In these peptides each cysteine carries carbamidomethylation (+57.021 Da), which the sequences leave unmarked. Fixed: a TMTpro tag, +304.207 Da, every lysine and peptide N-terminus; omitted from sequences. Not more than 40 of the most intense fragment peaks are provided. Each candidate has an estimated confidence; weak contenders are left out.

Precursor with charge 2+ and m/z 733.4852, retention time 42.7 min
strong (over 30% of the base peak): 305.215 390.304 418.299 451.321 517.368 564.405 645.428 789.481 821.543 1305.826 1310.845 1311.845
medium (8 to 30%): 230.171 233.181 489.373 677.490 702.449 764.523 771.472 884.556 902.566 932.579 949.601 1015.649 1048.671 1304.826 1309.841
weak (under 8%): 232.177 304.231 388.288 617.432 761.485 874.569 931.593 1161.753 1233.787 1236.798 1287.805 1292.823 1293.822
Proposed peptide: LVQGSILK (firm)
Modified residues: only the fixed ones
Formula: C55[13C]14H122N12[15N]4O17
Calculated monoisotopic mass: 1464.9525 Da
Error: +2.3 ppm
Share of listed intensity explained: 68%
Bond coverage: 7 of 7
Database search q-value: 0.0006
Protein match: Proliferating cell nuclear antigen (PCNA, P12004)
Position in protein: 6-13
Observed mass: 1464.956 Da
Order not shown by the fragments: none
Matched peaks: b1 418.299, y1 451.321, b2 517.368, y2 564.405, y5 821.543, b5 789.481, tag ion 305.215, a1 390.304, b3 645.428, b6 902.566, y7 1048.671, b7 1015.649, y6 949.601, b4 702.449, y3 677.490, y6-NH3 932.579, b6-H2O 884.556, y4 764.523, b5-H2O 771.472, a2 489.373, a5 761.485, a6 874.569, a3 617.432, y6-H2O 931.593

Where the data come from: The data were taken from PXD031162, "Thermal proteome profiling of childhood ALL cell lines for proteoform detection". Sample source (organism): Homo sapiens. The proteins were cleaved with trypsin. Fragmentation by HCD; spectra measured on Q Exactive HF.